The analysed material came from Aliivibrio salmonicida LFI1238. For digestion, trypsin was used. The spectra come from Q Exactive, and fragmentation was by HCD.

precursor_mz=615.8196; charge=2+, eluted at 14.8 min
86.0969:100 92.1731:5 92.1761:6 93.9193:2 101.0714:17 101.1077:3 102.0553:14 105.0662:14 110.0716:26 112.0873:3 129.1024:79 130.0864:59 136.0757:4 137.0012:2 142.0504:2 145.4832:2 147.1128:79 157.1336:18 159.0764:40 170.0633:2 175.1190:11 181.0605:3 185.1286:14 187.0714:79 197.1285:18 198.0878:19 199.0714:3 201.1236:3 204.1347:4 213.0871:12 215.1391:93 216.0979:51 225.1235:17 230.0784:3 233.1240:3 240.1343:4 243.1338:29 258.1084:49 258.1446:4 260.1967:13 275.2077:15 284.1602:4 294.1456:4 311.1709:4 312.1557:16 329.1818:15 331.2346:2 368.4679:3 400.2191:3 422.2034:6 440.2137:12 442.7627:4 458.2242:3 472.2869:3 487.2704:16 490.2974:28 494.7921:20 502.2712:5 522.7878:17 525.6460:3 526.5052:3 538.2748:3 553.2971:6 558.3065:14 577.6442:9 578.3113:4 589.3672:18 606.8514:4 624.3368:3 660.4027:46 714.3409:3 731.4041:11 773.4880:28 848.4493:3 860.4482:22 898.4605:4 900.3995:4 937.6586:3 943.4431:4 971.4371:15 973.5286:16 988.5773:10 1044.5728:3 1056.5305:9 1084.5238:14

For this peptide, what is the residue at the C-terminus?
K, that is, lysine.

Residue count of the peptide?
It has 11 residues.

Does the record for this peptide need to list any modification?
No.

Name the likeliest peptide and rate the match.
DAALEDREAIK (almost certain, 99%)

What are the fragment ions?
immonium L/I	86.0969
LE-CO internal	215.1391
y1	147.1128
b2	187.0714
y1-H2O	129.1024
y1-NH3	130.0864
b3	258.1084
a2	159.0764
LE internal	243.1338
y7	860.4482
AL-CO internal	157.1336
y9++	522.7878
LE-H2O internal	225.1235
y8++	487.2704
y8	973.5286
b9	971.4371
b10	1084.5238
AL internal	185.1286
y10++	558.3065
immonium E	102.0553
y2	260.1967
y6	731.4041
a10	1056.5305
b8	900.3995
a9	943.4431
y9	1044.5728
immonium K	101.1077
immonium R-NH3	112.0873
y3	331.2346